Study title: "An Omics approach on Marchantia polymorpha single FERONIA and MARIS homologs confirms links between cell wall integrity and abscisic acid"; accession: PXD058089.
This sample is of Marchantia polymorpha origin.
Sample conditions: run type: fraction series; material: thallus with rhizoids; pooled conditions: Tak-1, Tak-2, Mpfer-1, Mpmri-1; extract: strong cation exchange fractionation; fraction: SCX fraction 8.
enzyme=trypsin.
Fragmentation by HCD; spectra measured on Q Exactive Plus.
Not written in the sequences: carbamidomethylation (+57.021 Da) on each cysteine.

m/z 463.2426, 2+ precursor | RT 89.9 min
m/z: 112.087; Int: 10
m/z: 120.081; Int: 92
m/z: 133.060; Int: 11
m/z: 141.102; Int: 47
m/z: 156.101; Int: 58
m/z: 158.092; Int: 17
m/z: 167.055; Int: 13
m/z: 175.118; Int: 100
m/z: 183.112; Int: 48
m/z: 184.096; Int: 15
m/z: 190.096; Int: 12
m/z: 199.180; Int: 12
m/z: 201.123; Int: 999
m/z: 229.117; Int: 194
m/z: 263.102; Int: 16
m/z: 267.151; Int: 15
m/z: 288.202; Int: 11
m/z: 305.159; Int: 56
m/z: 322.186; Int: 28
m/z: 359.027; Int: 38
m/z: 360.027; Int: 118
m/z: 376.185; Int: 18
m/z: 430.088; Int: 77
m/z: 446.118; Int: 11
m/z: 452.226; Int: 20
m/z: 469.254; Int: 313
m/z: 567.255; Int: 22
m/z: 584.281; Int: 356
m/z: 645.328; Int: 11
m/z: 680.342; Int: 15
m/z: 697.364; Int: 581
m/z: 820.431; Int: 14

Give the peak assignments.
112.087 (immonium R-NH3), 120.081 (immonium F), 158.092 (y1-NH3), 175.118 (y1), 201.123 (a2), 229.117 (b2), 263.102 (internal-DF), 305.159 (y2-NH3), 322.186 (y2), 376.185 (internal-IDF), 452.226 (y3-NH3), 469.254 (y3), 567.255 (y4-NH3), 584.281 (y4), 680.342 (y5-NH3), 697.364 (y5)

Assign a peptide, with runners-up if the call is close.
* DIIDFFR, probability 99%

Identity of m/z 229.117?
The signal at m/z 229.117 corresponds to b2, namely the first 2 residues (DI), charge 1+.